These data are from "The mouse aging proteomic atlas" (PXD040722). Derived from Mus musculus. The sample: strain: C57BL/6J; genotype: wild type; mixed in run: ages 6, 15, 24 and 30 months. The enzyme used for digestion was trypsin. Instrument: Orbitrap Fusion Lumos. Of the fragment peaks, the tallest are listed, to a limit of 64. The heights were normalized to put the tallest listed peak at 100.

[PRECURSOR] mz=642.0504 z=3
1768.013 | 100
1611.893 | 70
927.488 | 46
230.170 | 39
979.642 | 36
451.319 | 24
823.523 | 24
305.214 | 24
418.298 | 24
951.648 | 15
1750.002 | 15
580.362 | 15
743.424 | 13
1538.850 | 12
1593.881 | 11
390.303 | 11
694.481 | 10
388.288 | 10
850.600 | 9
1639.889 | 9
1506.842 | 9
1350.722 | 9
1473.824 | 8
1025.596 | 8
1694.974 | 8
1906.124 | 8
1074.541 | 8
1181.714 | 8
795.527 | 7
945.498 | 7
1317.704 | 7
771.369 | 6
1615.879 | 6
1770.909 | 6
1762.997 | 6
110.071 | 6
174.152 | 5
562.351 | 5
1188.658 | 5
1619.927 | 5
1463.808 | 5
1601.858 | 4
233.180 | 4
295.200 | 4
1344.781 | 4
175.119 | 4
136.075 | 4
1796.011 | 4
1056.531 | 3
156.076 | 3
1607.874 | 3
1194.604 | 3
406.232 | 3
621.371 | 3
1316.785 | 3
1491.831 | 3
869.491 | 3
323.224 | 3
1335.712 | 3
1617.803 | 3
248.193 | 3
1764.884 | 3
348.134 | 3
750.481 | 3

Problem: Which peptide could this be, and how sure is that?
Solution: [+304.2071]-IK[+304.2071]EW[+15.9949]YEK[+304.2071]
Certainty: 90%
Other contenders: none close

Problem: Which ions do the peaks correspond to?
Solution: 136.075 = Y immonium; 305.214 = intact tag; 390.303 = a1; 418.298 = b1; 451.319 = y1; 562.351 = y2-H2O; 580.362 = y2; 743.424 = y3; 850.600 = b2; 927.488 = y4-H2O; 945.498 = y4; 951.648 = a3; 979.642 = b3; 1056.531 = y5-H2O; 1074.541 = y5; 1181.714 = b4; 1316.785 = a5; 1344.781 = b5; 1473.824 = b6; 1506.842 = y6

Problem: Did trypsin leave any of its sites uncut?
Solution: 1 (after K2).

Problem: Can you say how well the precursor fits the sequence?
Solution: The error is +0.3 ppm, given a calculated m/z of 642.0502.